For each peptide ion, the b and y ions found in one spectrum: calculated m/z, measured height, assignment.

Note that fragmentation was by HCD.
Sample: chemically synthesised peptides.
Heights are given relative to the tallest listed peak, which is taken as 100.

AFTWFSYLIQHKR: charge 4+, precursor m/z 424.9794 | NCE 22
(175.12 6) = y_1
(219.11 14) = b_2
(319.86 11) = y_7+++
(320.16 5) = b_3
(341.21 32) = y_5++
(348.87 10) = y_8+++
(397.75 75) = y_6++
(440.27 4) = y_3
(479.29 74) = y_7++
(493.60 5) = y_11+++
(522.80 100) = y_8++
(568.33 17) = y_4
(596.34 46) = y_9++
(653.31 4) = b_5
(681.42 5) = y_5
(689.37 6) = y_10++

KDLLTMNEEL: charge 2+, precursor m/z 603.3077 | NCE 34
(132.10 100) = y_1
(244.13 38) = b_2
(261.14 9) = y_2
(357.21 39) = b_3
(390.19 3) = y_3
(470.30 46) = b_4
(473.24 10) = b_8++
(571.34 27) = b_5
(635.27 3) = y_5
(702.39 27) = b_6
(816.43 22) = b_7
(849.40 3) = y_7
(945.47 37) = b_8
(1074.51 15) = b_9

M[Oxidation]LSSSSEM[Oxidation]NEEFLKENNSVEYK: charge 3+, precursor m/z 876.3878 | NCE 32
(147.11 34) = y_1
(261.13 100) = b_2
(310.18 64) = y_2
(348.16 18) = b_3
(439.22 31) = y_3
(538.29 21) = y_4
(625.32 14) = y_5
(739.36 13) = y_6
(814.89 10) = y_13++
(853.41 28) = y_7
(982.45 44) = y_8
(1053.47 15) = y_17++
(1096.99 19) = y_18++
(1110.54 38) = y_9
(1140.50 19) = y_19++
(1184.02 30) = y_20++
(1223.63 30) = y_10
(1370.70 28) = y_11
(1742.82 11) = y_14

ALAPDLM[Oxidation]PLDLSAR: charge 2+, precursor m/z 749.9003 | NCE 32
(175.12 6) = y_1
(185.13 32) = b_2
(246.16 1) = y_2
(256.17 8) = b_3
(333.19 3) = y_3
(386.22 1) = y_7++
(446.27 16) = y_4
(459.74 3) = y_8++
(516.28 2) = y_9++
(561.30 5) = y_5
(581.33 3) = b_6
(622.32 69) = y_11++
(657.84 14) = y_12++
(674.38 3) = y_6
(771.44 100) = y_7
(918.47 18) = y_8
(1031.56 9) = y_9
(1146.58 9) = y_10
(1243.64 20) = y_11
(1314.67 3) = y_12

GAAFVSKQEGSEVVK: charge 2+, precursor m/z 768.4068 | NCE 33
(129.07 14) = b_2
(147.11 39) = y_1
(200.10 76) = b_3
(246.18 43) = y_2
(345.25 13) = y_3
(347.17 59) = b_4
(446.24 23) = b_5
(474.29 5) = y_4
(488.25 6) = b_10++
(502.27 7) = y_9++
(531.76 4) = b_11++
(533.27 6) = b_6
(545.79 14) = y_10++
(561.32 4) = y_5
(595.32 18) = y_11++
(596.29 6) = b_12++
(618.35 25) = y_6
(661.37 5) = b_7
(668.86 21) = y_12++
(695.35 2) = b_14++
(704.38 16) = y_13++
(739.90 3) = y_14++
(747.39 24) = y_7
(789.43 11) = b_8
(875.45 31) = y_8
(918.47 10) = b_9
(975.49 4) = b_10
(1003.54 27) = y_9
(1062.52 4) = b_11
(1090.57 100) = y_10
(1189.64 43) = y_11
(1191.56 20) = b_12
(1290.63 12) = b_13
(1336.71 10) = y_12
(1389.70 7) = b_14
(1407.75 3) = y_13